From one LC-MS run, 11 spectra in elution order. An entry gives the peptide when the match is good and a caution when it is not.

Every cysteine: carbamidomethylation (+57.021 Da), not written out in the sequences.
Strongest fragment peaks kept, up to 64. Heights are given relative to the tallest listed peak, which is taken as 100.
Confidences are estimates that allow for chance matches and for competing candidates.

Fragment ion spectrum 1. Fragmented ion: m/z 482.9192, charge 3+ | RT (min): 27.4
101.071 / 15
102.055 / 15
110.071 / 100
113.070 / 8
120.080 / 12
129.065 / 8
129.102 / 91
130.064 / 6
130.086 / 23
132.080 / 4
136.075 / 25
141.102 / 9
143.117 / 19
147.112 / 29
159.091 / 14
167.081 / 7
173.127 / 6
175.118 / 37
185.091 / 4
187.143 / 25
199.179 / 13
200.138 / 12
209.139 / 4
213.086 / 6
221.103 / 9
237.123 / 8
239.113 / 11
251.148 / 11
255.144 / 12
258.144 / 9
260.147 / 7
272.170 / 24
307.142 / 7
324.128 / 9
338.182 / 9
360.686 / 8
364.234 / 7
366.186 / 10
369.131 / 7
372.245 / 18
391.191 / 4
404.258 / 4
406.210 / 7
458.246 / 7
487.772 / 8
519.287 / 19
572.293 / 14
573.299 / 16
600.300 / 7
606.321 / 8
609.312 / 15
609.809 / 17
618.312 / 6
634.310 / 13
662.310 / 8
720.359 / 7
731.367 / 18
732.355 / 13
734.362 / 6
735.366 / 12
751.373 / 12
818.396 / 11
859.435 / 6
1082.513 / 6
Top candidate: LLHTYSPDDRTK via the M+1 peak
Conf.: near certain
Cleavages seen: 7 of 11
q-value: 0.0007
Source protein: Delta-1-pyrroline-5-carboxylate synthase (MEDL_37784, A0A8S3T1Z1)
Fragment matches:
- 110.071: imm. H
- 129.102: y1-H2O
- 147.112: y1
- 136.075: imm. Y
- 130.086: y1-NH3
- 519.287: y4
- 731.367: y6
- 634.310: y5
- 199.179: a2
- 818.396: y7
- 366.186: y6^2
- 364.234: b3
- 260.147: y4^2
- 1082.513: y9
- 404.258: y3

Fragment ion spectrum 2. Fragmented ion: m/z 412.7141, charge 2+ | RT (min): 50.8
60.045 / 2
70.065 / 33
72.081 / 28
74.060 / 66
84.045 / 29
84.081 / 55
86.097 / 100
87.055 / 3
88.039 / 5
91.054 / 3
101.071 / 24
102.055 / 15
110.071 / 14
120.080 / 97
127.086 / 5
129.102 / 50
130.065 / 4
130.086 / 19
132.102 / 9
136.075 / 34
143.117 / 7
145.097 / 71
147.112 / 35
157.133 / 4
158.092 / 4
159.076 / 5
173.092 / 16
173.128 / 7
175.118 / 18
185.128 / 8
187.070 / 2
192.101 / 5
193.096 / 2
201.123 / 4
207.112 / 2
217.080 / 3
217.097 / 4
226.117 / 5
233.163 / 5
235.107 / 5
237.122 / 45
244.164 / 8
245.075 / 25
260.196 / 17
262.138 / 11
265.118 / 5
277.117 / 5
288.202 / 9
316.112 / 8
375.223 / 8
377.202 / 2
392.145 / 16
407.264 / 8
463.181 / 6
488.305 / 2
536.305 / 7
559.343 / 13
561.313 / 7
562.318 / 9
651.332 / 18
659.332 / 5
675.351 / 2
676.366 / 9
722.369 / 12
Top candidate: TADEFLK via the M+1 peak
Conf.: near certain
Cleavages seen: 6 of 6
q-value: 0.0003
Fragment matches:
- 86.097: imm. L/I
- 120.080: imm. F
- 145.097: a2
- 74.060: a1
- 84.081: imm. K-NH3
- 129.102: y1-H2O
- 147.112: y1
- 84.045: imm. E-H2O
- 245.075: internal DE
- 130.086: y1-NH3
- 651.332: y5
- 260.196: y2
- 173.092: b2
- 392.145: internal DEF
- 102.055: imm. E
- 722.369: y6
- 316.112: internal ADE
- 407.264: y3
- 536.305: y4
- 463.181: internal ADEF
- 277.117: internal EF
- 88.039: imm. D
- 159.076: internal AD-CO
- 217.080: internal DE-CO
- 187.070: internal AD

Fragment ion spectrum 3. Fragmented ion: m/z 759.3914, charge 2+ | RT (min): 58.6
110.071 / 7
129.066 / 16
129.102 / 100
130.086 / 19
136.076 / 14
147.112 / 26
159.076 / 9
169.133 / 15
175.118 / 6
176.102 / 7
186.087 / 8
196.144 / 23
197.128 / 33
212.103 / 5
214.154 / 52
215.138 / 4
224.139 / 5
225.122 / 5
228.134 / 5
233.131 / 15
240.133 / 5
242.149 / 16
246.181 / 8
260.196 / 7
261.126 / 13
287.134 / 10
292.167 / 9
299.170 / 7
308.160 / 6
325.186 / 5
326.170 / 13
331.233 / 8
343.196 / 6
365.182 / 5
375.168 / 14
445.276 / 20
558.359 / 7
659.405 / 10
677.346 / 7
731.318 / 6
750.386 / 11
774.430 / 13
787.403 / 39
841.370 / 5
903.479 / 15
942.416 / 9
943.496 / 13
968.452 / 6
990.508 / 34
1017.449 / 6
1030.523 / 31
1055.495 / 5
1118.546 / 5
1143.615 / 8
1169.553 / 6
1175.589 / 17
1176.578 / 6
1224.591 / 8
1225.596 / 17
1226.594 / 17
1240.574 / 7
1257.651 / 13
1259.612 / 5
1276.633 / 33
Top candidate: YKGSIDCTMTIVK via the M+2 peak
Conf.: toss-up
Runners-up: QIASEAAKQTDEVK (long shot)
Fragment matches for the first candidate:
- 129.102: y1-H2O
- 147.112: y1
- 130.086: y1-NH3
- 1226.594: y11 2nd isotope
- 1225.596: y11 isotope
- 136.076: imm. Y
- 292.167: b2
- 1224.591: y11
- 246.181: y2

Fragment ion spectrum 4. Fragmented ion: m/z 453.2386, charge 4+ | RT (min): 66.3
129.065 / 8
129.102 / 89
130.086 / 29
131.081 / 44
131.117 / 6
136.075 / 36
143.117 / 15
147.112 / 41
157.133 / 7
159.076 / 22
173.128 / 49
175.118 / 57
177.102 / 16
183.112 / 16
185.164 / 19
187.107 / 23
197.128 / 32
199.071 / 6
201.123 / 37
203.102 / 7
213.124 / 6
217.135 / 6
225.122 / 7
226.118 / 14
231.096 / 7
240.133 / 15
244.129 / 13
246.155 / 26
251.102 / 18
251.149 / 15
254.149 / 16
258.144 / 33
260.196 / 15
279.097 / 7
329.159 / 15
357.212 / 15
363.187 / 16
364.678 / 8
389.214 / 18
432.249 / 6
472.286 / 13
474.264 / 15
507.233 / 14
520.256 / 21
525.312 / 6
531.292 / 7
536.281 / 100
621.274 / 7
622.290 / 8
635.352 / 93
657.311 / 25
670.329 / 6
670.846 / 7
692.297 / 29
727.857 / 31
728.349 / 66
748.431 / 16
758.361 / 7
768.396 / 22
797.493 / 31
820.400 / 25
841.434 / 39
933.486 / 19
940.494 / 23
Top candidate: LQIDYDKLKAEESEK via the M+1 peak
Conf.: near certain
Cleavages seen: 9 of 14
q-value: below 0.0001
Fragment matches:
- 129.102: y1-H2O
- 147.112: y1
- 136.075: imm. Y
- 258.144: y2-H2O
- 727.857: y12^2
- 692.297: y6
- 130.086: y1-NH3
- 820.400: y7
- 933.486: y8
- 363.187: y3
- 531.292: y9^2
- 621.274: y5
- 225.122: b2-NH3
- 670.329: y11^2

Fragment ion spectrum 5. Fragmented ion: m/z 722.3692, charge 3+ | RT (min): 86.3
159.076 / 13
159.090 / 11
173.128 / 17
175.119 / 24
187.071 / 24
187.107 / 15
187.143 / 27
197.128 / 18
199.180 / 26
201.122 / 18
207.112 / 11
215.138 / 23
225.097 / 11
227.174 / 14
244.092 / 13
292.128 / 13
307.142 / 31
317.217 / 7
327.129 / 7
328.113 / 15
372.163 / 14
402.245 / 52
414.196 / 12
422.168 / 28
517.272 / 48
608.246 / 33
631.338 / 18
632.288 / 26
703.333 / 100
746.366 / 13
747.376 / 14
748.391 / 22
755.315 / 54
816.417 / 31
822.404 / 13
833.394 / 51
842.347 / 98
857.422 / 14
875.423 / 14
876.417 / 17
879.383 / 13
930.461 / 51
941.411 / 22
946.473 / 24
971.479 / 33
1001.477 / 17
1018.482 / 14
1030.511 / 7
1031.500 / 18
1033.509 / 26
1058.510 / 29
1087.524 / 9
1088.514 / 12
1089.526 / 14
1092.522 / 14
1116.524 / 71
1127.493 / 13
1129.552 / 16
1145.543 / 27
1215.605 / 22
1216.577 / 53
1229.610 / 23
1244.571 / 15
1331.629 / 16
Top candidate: LTSQVM[Oxidation]VENLSISDGQEGIK via the M+1 peak
Conf.: very likely
Cleavages seen: 8 of 19
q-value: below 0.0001
Source protein: Enoyl-CoA hydratase domain-containing protein 3, mitochondrial (MEDL_43579, A0A8S3TPF0)
Fragment matches:
- 833.394: y8
- 187.143: a2
- 1033.509: y10
- 946.473: y9
- 215.138: b2
- 197.128: b2-H2O
- 631.338: y6
- 747.376: y7 isotope
- 1018.482: b9
- 746.366: y7
- 317.217: y3

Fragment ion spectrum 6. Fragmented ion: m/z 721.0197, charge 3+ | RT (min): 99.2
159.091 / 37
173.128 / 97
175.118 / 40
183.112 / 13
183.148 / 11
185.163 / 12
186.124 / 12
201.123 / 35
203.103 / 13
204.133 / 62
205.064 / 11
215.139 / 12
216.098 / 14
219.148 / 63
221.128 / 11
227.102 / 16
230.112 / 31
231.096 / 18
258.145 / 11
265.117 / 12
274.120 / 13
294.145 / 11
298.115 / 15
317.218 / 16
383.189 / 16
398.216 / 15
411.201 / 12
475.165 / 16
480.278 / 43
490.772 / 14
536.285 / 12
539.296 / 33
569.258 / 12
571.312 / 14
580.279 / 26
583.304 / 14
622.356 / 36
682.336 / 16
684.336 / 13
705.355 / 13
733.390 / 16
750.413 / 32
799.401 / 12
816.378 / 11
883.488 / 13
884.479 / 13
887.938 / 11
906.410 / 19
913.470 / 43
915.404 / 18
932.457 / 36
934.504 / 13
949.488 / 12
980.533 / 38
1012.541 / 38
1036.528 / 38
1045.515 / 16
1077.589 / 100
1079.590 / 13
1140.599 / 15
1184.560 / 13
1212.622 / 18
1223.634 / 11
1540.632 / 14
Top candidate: SINTDEAAAM[Oxidation]GAVYQAAYLGK via the M+1 peak
Conf.: very likely
Cleavages seen: 9 of 20
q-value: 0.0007
Source protein: Hypoxia up-regulated protein 1 (MEDL_67483, A0A8S3VM98)
Fragment matches:
- 173.128: a2
- 204.133: y2
- 913.470: y8
- 480.278: y4
- 1012.541: y9
- 622.356: y6
- 201.123: b2
- 750.413: y7
- 317.218: y3
- 733.390: y7-NH3
- 1140.599: y11
- 183.112: b2-H2O
- 186.124: y2-H2O
- 1223.634: y12-CH4SO

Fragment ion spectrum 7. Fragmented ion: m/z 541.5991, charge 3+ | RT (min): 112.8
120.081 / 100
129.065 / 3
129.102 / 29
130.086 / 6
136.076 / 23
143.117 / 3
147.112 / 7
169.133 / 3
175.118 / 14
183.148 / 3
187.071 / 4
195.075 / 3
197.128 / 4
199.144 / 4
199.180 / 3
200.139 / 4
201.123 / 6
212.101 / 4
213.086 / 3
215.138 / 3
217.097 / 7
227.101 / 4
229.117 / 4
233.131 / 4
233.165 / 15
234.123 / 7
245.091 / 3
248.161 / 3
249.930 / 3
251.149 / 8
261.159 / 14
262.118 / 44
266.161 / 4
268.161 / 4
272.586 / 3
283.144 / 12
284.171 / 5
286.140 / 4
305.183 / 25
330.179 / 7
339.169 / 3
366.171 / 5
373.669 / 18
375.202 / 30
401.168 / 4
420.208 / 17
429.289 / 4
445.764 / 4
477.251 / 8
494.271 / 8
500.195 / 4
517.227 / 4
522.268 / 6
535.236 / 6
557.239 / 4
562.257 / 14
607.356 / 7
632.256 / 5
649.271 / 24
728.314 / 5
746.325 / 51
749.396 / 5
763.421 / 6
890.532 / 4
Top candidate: FNLFLQNPNDN[Deamidated]GTK
Conf.: near certain
Cleavages seen: 11 of 13
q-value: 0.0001
Source protein: CLIC2 (MEDL_67841, A0A8S3VMX2)
Fragment matches:
- 120.081: imm. F
- 746.325: y7
- 262.118: b2
- 375.202: b3
- 129.102: y1-H2O
- 305.183: y3
- 649.271: y6
- 373.669: y7^2
- 420.208: y4
- 233.165: internal LF-CO
- 261.159: internal LF
- 234.123: a2
- 147.112: y1
- 522.268: b4
- 535.236: y5
- 130.086: y1-NH3
- 763.421: b6
- 728.314: y7-H2O
- 632.256: y6-NH3
- 517.227: y5-H2O
- 212.101: internal NP
- 248.161: y2
- 245.091: b2-NH3

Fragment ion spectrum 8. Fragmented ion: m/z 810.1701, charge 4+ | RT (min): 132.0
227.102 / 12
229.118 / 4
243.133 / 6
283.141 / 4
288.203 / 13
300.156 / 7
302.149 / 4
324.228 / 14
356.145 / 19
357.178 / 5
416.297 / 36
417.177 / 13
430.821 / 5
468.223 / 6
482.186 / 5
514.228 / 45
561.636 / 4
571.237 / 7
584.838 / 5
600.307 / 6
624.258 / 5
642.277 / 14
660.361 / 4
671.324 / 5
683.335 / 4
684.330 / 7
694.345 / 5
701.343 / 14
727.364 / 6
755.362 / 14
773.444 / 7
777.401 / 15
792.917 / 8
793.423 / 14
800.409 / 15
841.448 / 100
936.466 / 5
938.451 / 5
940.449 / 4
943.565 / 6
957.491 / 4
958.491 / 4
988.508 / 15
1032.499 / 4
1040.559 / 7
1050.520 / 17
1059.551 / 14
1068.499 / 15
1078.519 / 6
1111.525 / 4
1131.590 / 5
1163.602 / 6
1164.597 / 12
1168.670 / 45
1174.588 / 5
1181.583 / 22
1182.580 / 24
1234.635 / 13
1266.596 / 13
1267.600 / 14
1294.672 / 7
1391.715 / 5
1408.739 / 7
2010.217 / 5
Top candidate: SSVQEVAVPEESGAALPPGFDPQGILEDIRK via the M+2 peak
Conf.: very likely
Cleavages seen: 9 of 30
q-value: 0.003
Source protein: Coronin (MEDL_16865, A0A8S3R524)
Fragment matches:
- 841.448: y15^2
- 514.228: internal PPGFD
- 1168.670: y10
- 416.297: y3
- 356.145: internal PEE
- 800.409: b8
- 793.423: y14^2 isotope
- 701.343: b7
- 417.177: internal PGFD
- 792.917: y14^2
- 773.444: y6
- 1294.672: y25-H2O^2
- 684.330: b7-NH3
- 300.156: internal EVA
- 571.237: internal PEESGA
- 1408.739: y27-H2O^2
- 943.565: y8
- 357.178: internal VQE
- 584.838: y10^2
- 283.141: internal PQG
- 683.335: b7-H2O
- 660.361: y5
- 302.149: internal PGF

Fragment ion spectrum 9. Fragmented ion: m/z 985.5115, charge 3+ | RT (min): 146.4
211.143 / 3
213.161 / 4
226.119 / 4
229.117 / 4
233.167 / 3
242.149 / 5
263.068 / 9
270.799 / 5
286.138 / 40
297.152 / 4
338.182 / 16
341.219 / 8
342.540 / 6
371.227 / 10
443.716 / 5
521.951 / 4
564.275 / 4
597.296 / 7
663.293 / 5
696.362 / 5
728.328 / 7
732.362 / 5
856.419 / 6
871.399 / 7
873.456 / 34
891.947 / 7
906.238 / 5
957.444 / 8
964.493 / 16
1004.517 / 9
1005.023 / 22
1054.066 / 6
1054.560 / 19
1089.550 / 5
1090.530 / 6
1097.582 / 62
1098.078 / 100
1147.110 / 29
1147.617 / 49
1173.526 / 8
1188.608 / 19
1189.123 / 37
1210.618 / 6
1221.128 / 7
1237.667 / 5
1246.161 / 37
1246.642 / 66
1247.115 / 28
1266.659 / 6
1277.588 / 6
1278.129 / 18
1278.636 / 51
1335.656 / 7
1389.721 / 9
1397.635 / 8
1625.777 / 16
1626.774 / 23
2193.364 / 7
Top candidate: LGDIDM[Oxidation]VSVLLRPIELSETQFNEYR via the M+1 peak
Conf.: very likely
Cleavages seen: 11 of 24
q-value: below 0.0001
Source protein: NFKBIA (MEDL_51218, A0A8S3U5P2)
Fragment matches:
- 1098.078: y18^2 isotope
- 1097.582: y18^2
- 1278.636: y21^2 isotope
- 1147.617: y19^2 isotope
- 286.138: b3
- 1147.110: y19^2
- 1626.774: y13 isotope
- 1005.023: y16^2 isotope
- 1054.560: y17^2 isotope
- 1278.129: y21^2
- 338.182: y2
- 1625.777: y13
- 1004.517: y16^2
- 957.444: y7
- 1173.526: y9
- 1397.635: y11-H2O
- 728.328: y5
- 1054.066: y17^2

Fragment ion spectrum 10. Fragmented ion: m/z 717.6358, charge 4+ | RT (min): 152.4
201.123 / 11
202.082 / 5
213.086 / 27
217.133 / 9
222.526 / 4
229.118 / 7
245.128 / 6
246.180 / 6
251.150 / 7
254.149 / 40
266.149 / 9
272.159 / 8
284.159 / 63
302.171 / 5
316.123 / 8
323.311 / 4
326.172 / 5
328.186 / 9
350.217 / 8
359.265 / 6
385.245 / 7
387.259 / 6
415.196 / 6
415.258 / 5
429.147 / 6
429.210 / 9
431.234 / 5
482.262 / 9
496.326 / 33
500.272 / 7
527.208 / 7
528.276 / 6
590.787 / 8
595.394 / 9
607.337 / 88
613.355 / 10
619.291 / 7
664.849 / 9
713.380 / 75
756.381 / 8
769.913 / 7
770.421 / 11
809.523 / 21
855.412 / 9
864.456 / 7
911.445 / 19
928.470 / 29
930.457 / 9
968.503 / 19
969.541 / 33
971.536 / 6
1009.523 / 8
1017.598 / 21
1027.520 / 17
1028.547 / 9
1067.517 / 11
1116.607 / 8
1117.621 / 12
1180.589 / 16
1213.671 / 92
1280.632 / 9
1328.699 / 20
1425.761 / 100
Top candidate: ATVLDLSNNVISTLPDPFCTLVHLVK via the M+1 peak
Conf.: very likely
Runners-up: ATVLDLSNN[Deamidated]VISTLPDPFCTLVHLVK (long shot); ATVLDLSN[Deamidated]NVISTLPDPFCTLVHLVK (long shot)
Cleavages seen: 16 of 25
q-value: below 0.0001
Source protein: Leucine-rich repeat-containing protein 59 (MEDL_29533, A0A8S3SCM0)
Fragment matches for the first candidate:
- 1425.761: y12
- 1213.671: y10
- 607.337: y10^2
- 713.380: y12^2
- 284.159: internal IST-H2O
- 254.149: b3-H2O
- 496.326: y4
- 969.541: y8
- 928.470: b9
- 213.086: internal PD
- 809.523: y7
- 1328.699: b13
- 911.445: b9-NH3
- 770.421: y13^2 isotope
- 201.123: internal TV
- 613.355: b6
- 429.210: internal LSNN
- 328.186: internal VLD
- 664.849: y11^2
- 595.394: y5
- 482.262: b5-H2O
- 217.133: internal PF-CO
- 272.159: b3
- 350.217: internal LVH
- 1009.523: b10-H2O
- 1116.607: y9
- 316.123: internal SNN
- 769.913: y13^2
- 385.245: b4
- 500.272: b5
- 251.150: internal HL
- 619.291: internal PFCTL
- 229.118: internal LD
- 246.180: y2
- 359.265: y3
- 245.128: internal PF
- 326.172: internal LPD
- 202.082: internal SN
- 302.171: internal IST

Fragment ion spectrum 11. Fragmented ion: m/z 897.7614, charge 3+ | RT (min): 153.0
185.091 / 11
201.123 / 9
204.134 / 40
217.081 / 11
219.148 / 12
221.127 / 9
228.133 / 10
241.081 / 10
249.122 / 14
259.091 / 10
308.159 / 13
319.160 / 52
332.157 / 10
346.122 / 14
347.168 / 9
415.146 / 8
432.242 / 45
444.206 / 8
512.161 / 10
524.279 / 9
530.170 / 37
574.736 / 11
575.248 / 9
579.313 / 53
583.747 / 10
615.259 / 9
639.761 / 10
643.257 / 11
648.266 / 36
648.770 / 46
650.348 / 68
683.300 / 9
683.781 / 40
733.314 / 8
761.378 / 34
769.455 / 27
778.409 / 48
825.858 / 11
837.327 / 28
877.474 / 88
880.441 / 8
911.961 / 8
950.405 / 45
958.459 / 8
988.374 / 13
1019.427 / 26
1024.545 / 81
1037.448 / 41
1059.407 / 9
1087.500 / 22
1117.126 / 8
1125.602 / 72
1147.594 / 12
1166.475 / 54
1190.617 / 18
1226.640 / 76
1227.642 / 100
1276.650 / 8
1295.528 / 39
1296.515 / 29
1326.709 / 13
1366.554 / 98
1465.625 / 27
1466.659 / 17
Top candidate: YKP[Oxidation]DSDDLSEEAVTTFVQAFLDGK
Conf.: toss-up
Fragment matches:
- 1227.642: y11 isotope
- 1366.554: b12
- 877.474: y8
- 1024.545: y9
- 1226.640: y11
- 1125.602: y10
- 650.348: y6
- 1166.475: b10
- 579.313: y5
- 319.160: y3
- 778.409: y7
- 648.770: b11^2 isotope
- 950.405: b8
- 432.242: y4
- 1037.448: b9
- 683.781: b12^2
- 204.134: y2
- 1295.528: b11
- 648.266: b11^2
- 761.378: y7-NH3
- 837.327: b7
- 1465.625: b13
- 1019.427: b9-H2O
- 346.122: internal SEE
- 249.122: internal TF
- 574.736: b10-H2O^2
- 217.081: internal SE
- 825.858: b15-NH3^2
- 583.747: b10^2
- 228.133: internal VQ
- 259.091: internal EE
- 639.761: b11-NH3^2
- 241.081: internal EE-H2O
- 347.168: internal QAF
- 221.127: internal TF-CO
- 201.123: internal LS
- 733.314: b13^2
- 444.206: internal KP[Oxidation]DS

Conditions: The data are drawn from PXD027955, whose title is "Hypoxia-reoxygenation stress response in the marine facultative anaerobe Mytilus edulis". The analysed material came from Mytilus edulis. Recorded for this sample: material: digestive gland mitochondria; extract: phosphoprotein enrichment; treatment: normoxic control. The peptides come from proteins digested with trypsin. Measurements were performed with Q Exactive as the instrument.